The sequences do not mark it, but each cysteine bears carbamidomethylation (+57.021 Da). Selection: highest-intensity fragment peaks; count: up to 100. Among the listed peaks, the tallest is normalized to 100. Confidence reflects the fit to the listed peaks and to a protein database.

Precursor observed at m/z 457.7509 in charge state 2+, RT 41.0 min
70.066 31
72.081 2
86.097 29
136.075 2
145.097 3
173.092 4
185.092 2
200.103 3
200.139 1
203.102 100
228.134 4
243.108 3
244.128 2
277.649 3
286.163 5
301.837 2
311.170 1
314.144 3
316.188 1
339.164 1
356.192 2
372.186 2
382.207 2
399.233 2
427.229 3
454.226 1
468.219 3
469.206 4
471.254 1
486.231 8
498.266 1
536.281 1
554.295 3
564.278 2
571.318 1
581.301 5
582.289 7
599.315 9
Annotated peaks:
- y2 +PS, 203.102
- y3 +I, 316.188
- b2 +TA, 173.092
- b3 +A, 244.128
- b4 +Q, 372.186
- b5 +N, 486.231
- b6 +I, 599.315
- y2-H2O, 185.092
- b5-H2O, 468.219
- b5-NH3, 469.206
- b6-H2O, 581.301
- b6-NH3, 582.289
- a2, 145.097
- a6, 571.318
- int AQ, 200.103
- int NI-CO, 200.139
- int NI, 228.134
- int QN, 243.108
- int AQN, 314.144
- int QNI, 356.192
- int AQNI, 427.229
- immonium P, 70.066
- immonium L/I, 86.097
Candidate peptides:
* TAAQNIIPS, probability 0.99
PTMs: none
Explained intensity: 89%
Bond coverage: 6 of 8
Observed mass: 913.487 Da
Cleavage: one end was not made by the enzyme

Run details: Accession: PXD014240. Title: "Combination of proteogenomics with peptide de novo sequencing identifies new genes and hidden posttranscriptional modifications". This sample is of Sordaria macrospora origin. Proteins were cut into peptides with trypsin.